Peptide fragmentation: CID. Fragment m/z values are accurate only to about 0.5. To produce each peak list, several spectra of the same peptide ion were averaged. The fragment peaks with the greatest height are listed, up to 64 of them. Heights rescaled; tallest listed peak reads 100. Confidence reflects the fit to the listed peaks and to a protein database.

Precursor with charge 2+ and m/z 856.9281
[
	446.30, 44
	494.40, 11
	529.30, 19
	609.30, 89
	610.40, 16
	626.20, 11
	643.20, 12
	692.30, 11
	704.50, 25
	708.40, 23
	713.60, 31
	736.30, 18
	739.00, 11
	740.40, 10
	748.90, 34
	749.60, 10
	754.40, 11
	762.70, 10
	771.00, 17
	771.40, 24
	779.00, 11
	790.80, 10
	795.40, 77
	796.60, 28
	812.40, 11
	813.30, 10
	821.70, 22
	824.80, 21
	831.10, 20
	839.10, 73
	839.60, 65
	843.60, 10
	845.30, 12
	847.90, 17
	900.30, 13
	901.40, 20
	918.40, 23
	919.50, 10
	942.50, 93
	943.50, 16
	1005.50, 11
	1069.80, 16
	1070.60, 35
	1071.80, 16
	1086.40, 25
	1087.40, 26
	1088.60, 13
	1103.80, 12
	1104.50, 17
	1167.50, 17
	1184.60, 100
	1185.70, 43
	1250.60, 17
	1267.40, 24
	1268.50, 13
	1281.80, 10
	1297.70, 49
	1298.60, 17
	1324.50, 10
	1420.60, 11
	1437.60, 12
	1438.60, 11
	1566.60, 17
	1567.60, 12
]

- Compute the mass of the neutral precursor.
  The m/z less the proton mass (1.00728), all multiplied by 2, is 1711.842 Da.

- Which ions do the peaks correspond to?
  446.30,y4
529.30,b5
609.30,y5
610.40,y5 iso1
626.20,b6-17
643.20,b6
708.40,y6
713.60,y12(2+)
748.90,y13(2+)
754.40,b7-17
771.40,b7
795.40,y7
796.60,y7 iso1
847.90,p-18(2+)
901.40,b8-17
918.40,b8
919.50,b8 iso1
942.50,y8
943.50,y8 iso1
1005.50,b9
1070.60,y9
1104.50,b10
1184.60,y10
1185.70,y10 iso1
1250.60,b11-17
1297.70,y11
1298.60,y11 iso1
1324.50,b12
1420.60,b13-17
1437.60,b13
1438.60,b13 iso1

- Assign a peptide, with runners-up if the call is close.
  DTAQLNQFSVYGLEK
ID confidence: confident, 99%
Close rivals: -

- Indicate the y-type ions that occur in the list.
  y4, y5, y6, y7, y8, y9, y10, y11, y12 and y13.

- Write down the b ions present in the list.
  b5, b6, b7, b8, b9, b10, b12 and b13.